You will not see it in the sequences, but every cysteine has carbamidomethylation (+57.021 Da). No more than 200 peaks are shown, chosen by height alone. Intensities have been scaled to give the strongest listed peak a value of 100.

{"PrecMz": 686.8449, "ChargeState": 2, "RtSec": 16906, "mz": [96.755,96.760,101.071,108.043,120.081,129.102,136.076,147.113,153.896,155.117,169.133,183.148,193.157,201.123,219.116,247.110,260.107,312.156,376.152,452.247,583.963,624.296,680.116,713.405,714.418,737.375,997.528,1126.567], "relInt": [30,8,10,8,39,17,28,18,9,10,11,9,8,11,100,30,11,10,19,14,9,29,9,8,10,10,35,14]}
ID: M[Oxidation]VEFILGDTGFK 0.99
PTMs: oxidation on M1
Calculated monoisotopic mass: 1371.6744 Da
Precursor mass error: +0.6 ppm
Share of listed intensity explained: 64%
Peak labels: [(120.081, "Imm-F"), (129.102, "y1-H2O"), (147.113, "y1"), (219.116, "a2"), (247.110, "b2"), (312.156, "b3-CH4SO"), (376.152, "b3"), (452.247, "y4"), (624.296, "y6"), (737.375, "y7"), (997.528, "y9"), (1126.567, "y10")]

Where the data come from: organism=Trichoplax sp. H2. The sample: material: whole animals. Peptides were generated by digestion with trypsin. The instrument was Q Exactive, and the fragmentation method was HCD.